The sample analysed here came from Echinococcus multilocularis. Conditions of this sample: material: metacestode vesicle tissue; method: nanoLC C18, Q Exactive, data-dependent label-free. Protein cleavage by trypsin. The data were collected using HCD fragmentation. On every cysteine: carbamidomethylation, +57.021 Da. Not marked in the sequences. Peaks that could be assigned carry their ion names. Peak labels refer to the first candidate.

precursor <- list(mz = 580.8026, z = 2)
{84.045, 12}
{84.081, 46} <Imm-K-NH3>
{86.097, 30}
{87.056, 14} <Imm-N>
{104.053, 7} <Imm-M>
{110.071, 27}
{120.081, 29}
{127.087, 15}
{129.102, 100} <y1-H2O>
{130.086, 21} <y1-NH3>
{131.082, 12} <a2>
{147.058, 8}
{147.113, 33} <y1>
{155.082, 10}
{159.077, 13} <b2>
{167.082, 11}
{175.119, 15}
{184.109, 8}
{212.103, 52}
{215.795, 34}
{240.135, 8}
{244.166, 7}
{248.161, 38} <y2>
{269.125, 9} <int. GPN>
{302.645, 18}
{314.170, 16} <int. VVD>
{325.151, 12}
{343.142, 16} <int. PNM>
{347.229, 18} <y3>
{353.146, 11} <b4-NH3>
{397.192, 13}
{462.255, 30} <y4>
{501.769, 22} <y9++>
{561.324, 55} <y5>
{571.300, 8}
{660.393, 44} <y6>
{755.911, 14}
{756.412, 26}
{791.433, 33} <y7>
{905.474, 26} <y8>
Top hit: TGPNMVVDVTK
Reliability: very high, 99%
Alternative assignments: none
PTMs: none
Molecular formula: C49H85N13O17S
Monoisotopic mass: 1159.5907 Da
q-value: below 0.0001
Taxon: Echinococcus multilocularis
Precursor neutral mass: 1159.591 Da